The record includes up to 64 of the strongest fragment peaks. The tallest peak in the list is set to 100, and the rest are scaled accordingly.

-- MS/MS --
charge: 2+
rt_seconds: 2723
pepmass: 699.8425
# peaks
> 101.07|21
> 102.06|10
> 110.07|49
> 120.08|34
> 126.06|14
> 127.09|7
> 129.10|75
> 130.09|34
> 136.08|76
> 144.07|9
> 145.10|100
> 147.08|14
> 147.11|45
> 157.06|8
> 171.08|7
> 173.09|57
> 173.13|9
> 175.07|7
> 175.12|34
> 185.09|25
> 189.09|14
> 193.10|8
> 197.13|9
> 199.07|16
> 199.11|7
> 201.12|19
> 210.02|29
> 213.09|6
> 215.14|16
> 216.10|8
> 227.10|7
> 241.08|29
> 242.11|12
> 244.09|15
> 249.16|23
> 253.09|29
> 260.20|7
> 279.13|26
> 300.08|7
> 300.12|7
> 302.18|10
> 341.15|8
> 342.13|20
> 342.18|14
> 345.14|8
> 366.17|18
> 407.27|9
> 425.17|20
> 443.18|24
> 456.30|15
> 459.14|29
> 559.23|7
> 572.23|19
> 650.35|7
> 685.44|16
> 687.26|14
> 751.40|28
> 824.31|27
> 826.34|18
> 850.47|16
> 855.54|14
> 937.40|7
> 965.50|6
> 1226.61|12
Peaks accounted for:
y_1: 147.11
y_2: 260.20
y_3: 407.27
y_5: 650.35
y_6: 751.40
y_7: 850.47
y_8: 965.50
b_2: 173.09
y_1-H2O: 129.10
y_1-NH3: 130.09
b_3-H2O: 242.11
a_2: 145.10
int. TNE: 345.14
imm(E): 102.06
imm(F): 120.08
Best match: TASSSDVTNEFLK (confidence 99%)
Modified residues: none | Precursor mass error: +2.1 ppm | Share of listed intensity explained: 35% | Bond coverage: 8 of 12 | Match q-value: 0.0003 | Protein: Uncharacterized protein (PTTT1_LOCUS9809, A0A8J9X449) | Position in protein: 350-362 | Observed mass: 1397.670 Da | Order not fixed by the main ion series: T1-A2, N9-E10

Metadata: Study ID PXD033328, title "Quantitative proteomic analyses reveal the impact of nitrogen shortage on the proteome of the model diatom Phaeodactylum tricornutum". The specimen is from Phaeodactylum tricornutum. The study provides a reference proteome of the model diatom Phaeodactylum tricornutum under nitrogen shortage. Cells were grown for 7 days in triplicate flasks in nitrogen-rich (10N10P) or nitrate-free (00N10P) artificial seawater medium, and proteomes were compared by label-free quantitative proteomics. 20 µg protein stacked in NuPAGE gel, in-gel trypsin digestion, tip-based strong cation exchange into 4 fractions, C18 desalting; nanoLC (Reprosil C18, 140 min gradient) on Q Exactive HF, data-dependent MS/MS. Experimental condition: strain: Pt1 CCMP2561; material: cells; time: 7 days. Protein cleavage by trypsin. Acquisition: HCD on Q Exactive HF.